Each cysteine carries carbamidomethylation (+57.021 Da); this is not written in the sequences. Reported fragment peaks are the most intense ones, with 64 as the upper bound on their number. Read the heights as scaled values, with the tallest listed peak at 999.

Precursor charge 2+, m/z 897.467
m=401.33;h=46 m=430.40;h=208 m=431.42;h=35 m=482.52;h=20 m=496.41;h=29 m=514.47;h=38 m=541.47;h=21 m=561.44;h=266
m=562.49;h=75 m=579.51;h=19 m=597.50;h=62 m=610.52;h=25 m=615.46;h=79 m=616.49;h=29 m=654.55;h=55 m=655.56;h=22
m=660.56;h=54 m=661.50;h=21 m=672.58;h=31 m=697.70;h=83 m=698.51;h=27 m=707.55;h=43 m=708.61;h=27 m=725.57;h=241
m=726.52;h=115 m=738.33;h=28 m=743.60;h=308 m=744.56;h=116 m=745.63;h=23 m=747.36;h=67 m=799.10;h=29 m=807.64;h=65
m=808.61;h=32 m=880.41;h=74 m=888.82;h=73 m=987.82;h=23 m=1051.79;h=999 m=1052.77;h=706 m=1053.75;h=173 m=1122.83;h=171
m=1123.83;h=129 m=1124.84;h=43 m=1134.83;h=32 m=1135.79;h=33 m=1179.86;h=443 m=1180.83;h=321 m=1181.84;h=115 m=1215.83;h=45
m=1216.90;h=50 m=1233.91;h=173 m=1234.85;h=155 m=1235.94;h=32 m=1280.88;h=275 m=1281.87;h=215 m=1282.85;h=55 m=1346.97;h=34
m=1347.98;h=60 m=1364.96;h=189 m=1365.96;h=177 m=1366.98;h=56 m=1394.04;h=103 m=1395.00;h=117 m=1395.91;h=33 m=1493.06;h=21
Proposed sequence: DSVVLTGAPFFVMPTGR (confidence 99%)
Mods: none
Formula: C82H128N20O23S
Theoretical neutral mass: 1792.9182 Da
Bonds covered: 10 of 16
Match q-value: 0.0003
Measured neutral mass: 1792.919 Da
Peaks accounted for: 401.33 [b4], 430.40 [y4], 431.42 [y4 isotope], 496.41 [b5-H2O], 514.47 [b5], 561.44 [y5], 562.49 [y5 isotope], 597.50 [b6-H2O], 615.46 [b6], 616.49 [b6 isotope], 654.55 [b7-H2O], 660.56 [y6], 661.50 [y6 isotope], 672.58 [b7], 697.70 [y13++], 725.57 [b8-H2O], 726.52 [b8-H2O isotope], 743.60 [b8], 744.56 [b8 isotope], 807.64 [y7], 808.61 [y7 isotope], 888.82 [prec-H2O++], 987.82 [b10], 1051.79 [y9], 1052.77 [y9 isotope], 1122.83 [y10], 1123.83 [y10 isotope], 1134.83 [b11], 1179.86 [y11], 1180.83 [y11 isotope], 1215.83 [b12-H2O], 1216.90 [b12-NH3], 1233.91 [b12], 1234.85 [b12 isotope], 1280.88 [y12], 1281.87 [y12 isotope], 1346.97 [b13-H2O], 1364.96 [b13], 1365.96 [b13 isotope], 1394.04 [y13], 1493.06 [y14]

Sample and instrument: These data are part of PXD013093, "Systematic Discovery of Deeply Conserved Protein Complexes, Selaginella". The analysed material came from Selaginella moellendorffii. Sample details: run type: fraction series; material: green tissue; extract: native protein extract, size exclusion chromatography; fraction: SEC fraction 30. The protein sample was treated with trypsin for digestion. The instrument used was Orbitrap Fusion Lumos. MS2 resolution: low (0.5 m/z tolerance).